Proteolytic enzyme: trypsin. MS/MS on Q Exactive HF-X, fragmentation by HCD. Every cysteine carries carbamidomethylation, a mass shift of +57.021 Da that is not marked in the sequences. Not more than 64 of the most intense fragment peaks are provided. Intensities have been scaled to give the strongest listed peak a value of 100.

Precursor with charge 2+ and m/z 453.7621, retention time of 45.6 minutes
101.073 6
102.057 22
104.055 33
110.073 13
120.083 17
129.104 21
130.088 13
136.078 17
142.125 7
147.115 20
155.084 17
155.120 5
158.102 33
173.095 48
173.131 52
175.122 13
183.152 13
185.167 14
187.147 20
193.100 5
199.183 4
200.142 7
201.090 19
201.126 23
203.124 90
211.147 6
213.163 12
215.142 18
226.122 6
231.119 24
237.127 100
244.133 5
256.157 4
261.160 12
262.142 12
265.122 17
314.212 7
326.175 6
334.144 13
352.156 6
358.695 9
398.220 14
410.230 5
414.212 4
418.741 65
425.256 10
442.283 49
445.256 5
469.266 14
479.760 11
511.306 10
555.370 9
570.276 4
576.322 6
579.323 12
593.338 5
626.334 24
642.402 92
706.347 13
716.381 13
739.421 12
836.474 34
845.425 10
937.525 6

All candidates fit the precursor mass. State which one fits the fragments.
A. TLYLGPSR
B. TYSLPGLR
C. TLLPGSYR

B: TYSLPGLR. Looking at matched b and y ions, we get 2 for A, 6 for B and 2 for C.

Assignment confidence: 0.95
Peak identities: {"175.122": "y1+", "442.283": "y4+", "555.370": "y5+", "642.402": "y6+", "265.122": "b2+", "352.156": "b3+", "425.256": "y4-NH3+", "334.144": "b3-H2O+", "237.127": "a2+", "136.078": "imm. Y"}